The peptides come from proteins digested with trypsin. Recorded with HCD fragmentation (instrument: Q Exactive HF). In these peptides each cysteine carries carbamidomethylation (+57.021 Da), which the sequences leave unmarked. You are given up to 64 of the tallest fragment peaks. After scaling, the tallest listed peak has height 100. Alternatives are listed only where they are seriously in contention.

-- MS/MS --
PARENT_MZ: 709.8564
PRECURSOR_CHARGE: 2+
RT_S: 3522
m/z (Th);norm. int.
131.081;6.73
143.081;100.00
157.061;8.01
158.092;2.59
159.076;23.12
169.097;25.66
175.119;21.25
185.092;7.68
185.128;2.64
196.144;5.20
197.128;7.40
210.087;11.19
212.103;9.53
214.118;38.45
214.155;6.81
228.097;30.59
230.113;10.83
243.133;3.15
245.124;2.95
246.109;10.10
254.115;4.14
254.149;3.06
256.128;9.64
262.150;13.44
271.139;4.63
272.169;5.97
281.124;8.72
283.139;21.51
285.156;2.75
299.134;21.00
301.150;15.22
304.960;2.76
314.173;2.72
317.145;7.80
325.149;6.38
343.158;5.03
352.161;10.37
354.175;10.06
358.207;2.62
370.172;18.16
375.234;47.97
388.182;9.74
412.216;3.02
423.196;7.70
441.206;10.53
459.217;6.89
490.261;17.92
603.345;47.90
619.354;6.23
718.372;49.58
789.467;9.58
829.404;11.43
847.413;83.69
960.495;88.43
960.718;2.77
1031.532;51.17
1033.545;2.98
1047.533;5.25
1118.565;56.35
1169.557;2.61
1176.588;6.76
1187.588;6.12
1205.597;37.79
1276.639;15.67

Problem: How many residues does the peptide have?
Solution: The peptide is 14 residues long.

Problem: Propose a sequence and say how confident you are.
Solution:
- AAASSALEDLDLSR	99%

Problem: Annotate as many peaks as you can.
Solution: 131.081 [AS-CO internal], 143.081 [b2], 158.092 [y1-NH3], 159.076 [AS internal], 175.119 [y1], 185.128 [AL internal], 212.103 [AAS-H2O internal], 214.118 [b3], 228.097 [ASS-H2O internal], 230.113 [AAS internal], 243.133 [LE internal], 245.124 [y2-NH3], 246.109 [ASS internal], 262.150 [y2], 283.139 [b4-H2O], 301.150 [b4], 314.173 [ALE internal], 317.145 [AASS internal], 358.207 [y3-NH3], 370.172 [b5-H2O], 375.234 [y3], 388.182 [b5], 441.206 [b6-H2O], 459.217 [b6], 490.261 [y4], 603.345 [y5], 718.372 [y6], 829.404 [y7-H2O], 847.413 [y7], 960.495 [y8], 1031.532 [y9], 1118.565 [y10], 1187.588 [y11-H2O], 1205.597 [y11], 1276.639 [y12]

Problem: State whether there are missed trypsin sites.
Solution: Missed sites: 0.